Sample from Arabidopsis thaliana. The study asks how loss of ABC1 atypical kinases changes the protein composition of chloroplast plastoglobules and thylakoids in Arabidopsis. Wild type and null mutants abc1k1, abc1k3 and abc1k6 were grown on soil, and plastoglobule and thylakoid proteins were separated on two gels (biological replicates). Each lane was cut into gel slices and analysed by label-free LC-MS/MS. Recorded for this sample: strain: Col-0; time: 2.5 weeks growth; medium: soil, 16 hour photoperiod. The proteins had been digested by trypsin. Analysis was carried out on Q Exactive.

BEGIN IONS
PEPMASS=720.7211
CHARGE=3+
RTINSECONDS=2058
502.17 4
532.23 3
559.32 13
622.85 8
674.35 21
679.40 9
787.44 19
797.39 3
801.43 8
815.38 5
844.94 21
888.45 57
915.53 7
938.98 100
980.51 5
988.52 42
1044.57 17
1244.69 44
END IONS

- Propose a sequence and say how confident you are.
  ALVTSSDEISLEKLN(+0.98)GANGLK
Conf.: fairly high, 95%
Other possibilities: none close

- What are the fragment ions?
  559.32: y6+
787.44: y8+
915.53: y9+
1044.57: y10+
1244.69: y12+
622.85: y12++
679.40: y13++
844.94: y16++
888.45: y17++
938.98: y18++
988.52: y19++
674.35: b7+
801.43: b15++